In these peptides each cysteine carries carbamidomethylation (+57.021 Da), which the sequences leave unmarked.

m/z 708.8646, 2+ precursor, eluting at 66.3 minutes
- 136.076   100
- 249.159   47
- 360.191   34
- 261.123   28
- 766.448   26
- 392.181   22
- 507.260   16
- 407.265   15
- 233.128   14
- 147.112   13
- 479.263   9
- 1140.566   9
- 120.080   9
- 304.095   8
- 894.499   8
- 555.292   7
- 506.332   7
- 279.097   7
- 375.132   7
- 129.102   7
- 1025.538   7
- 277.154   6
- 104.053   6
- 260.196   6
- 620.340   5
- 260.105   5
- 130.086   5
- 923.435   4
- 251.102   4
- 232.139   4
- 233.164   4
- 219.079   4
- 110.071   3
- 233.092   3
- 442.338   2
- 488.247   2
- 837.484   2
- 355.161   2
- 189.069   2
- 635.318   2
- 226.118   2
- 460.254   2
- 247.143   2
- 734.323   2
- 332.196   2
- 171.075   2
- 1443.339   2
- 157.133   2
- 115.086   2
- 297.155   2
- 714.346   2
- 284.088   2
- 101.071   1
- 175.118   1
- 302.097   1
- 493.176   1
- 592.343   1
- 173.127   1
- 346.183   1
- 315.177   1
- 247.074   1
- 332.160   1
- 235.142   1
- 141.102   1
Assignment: IYDMGAPYVFIK
How sure: secure, 99%
Mods: none; Formula: C69H101N13O17S; Calculated mass: 1415.7159 Da; Explained intensity: 85%; Backbone bonds with an ion: 9 of 11; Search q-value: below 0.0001; Source protein: pyridoxal kinase (HMPREF9195_00543, A0AA87THB8); Protein positions: 165-176; Measured neutral mass: 1415.715 Da
Annotation:
- 136.076   100 (immonium Y)
- 249.159   47 (a2)
- 360.191   34 (internal PYV)
- 261.123   28 (internal PY)
- 766.448   26 (y6)
- 392.181   22 (b3)
- 507.260   16 (internal PYVF)
- 407.265   15 (y3)
- 233.128   14 (internal PY-CO)
- 147.112   13 (y1)
- 479.263   9 (?)
- 1140.566   9 (y10)
- 120.080   9 (immonium F)
- 304.095   8 (internal DMG)
- 894.499   8 (y8)
- 555.292   7 (?)
- 506.332   7 (y4)
- 279.097   7 (internal YD)
- 375.132   7 (internal DMGA)
- 129.102   7 (y1-H2O)
- 1025.538   7 (y9)
- 277.154   6 (b2)
- 104.053   6 (immonium M)
- 260.196   6 (y2)
- 620.340   5 (internal PYVFI)
- 260.105   5 (internal MGA)
- 130.086   5 (y1-NH3)
- 923.435   4 (?)
- 251.102   4 (internal YD-CO)
- 232.139   4 (?)
- 233.164   4 (?)
- 219.079   4 (internal DM-CO)
- 110.071   3 (?)
- 233.092   3 (?)
- 442.338   2 (?)
- 488.247   2 (?)
- 837.484   2 (y7)
- 355.161   2 (?)
- 189.069   2 (internal MG)
- 635.318   2 (?)
- 226.118   2 (internal GAP)
- 460.254   2 (?)
- 247.143   2 (internal VF)
- 734.323   2 (?)
- 332.196   2 (?)
- 171.075   2 (?)
- 1443.339   2 (?)
- 157.133   2 (?)
- 115.086   2 (?)
- 297.155   2 (?)
- 714.346   2 (?)
- 284.088   2 (?)
- 101.071   1 (?)
- 175.118   1 (?)
- 302.097   1 (?)
- 493.176   1 (?)
- 592.343   1 (?)
- 173.127   1 (?)
- 346.183   1 (?)
- 315.177   1 (?)
- 247.074   1 (internal DM)
- 332.160   1 (internal APY)
- 235.142   1 (?)
- 141.102   1 (?)

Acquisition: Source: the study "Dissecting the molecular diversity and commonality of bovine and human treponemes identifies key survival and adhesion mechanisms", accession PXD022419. Cell pellets lysed in SDS/DTT with heating and sonication, FASP digestion with trypsin, desalted; nanoLC on a 50 cm C18 column with a 90 min gradient; Q Exactive data-dependent top-10 HCD. Sample details: material: cell pellet. Digestion of the proteins employed trypsin. Instrument for these spectra: Q Exactive.